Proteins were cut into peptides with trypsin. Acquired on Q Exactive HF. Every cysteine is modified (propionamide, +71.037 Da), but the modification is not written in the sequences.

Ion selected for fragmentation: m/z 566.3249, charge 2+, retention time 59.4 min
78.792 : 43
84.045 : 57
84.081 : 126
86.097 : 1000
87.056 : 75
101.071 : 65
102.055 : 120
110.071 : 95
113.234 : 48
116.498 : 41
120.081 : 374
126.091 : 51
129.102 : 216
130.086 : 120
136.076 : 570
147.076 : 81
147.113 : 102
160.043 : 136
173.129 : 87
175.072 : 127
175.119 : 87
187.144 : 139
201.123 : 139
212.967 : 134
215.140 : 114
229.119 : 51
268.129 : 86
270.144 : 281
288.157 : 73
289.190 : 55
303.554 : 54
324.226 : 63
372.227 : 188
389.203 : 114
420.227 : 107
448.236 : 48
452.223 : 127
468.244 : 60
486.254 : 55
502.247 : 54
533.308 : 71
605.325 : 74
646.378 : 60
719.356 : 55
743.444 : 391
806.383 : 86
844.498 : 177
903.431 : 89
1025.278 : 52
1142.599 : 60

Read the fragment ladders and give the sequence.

Given a precursor m/z of 566.3249 and a charge of 2+, the neutral mass equals 1130.635 Da.

From the C-terminus, the y series, with water plus one proton (19.018) as its origin:
y1 147.113: +128.095 = K
y3 289.190: +142.077 = perhaps A + A
y4 420.227: +131.037 = M
y5 533.308: +113.081 = L/I
y7 743.444: +210.136 = a mass that would fit L/I + P
y8 844.498: +101.054 = T
The gap from the last y ion to the whole peptide (MH+) is 287.14, which corresponds to a mass that would fit C(+71.04) + L/I, or M + R, or T + W

b ladder from the N-terminus, baseline proton = 1.007:
b? 175.072: +174.065 = perhaps C(+71.04), or S + S
b? 288.157: +113.085 = L/I
b? 389.203: +101.046 = T
b? 486.254: +97.051 = P

b 486.254 plus y 533.308 differs from the neutral mass plus two protons by 113.09 = L/I

Combined: (174.065 Da)LTPLLM(142.077 Da)K. These steps give only the mass of each gap. Leu and Ile weigh the same, so both are written L.

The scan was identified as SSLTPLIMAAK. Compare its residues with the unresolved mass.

174.065 Da is SS, whose residues add up to 174.064.
142.077 Da is AA, whose residues add up to 142.074.
Its calculated mass is 1130.637 Da, and the precursor gives 1130.635.

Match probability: 0.99
Peak annotations: 84.08: K-NH3 immonium, 86.10: L/I immonium, 129.10: y1-H2O, 130.09: y1-NH3, 147.08: a2, 147.11: y1, 175.07: b2, 187.14: int LT-CO, 201.12: y2-NH3, 215.14: int LT, 270.14: b3-H2O, 288.16: b3, 289.19: y3, 324.23: int PLI, 372.23: y7++, 389.20: b4, 420.23: y4, 468.24: b5-H2O, 486.25: b5, 533.31: y5, 743.44: y7, 844.50: y8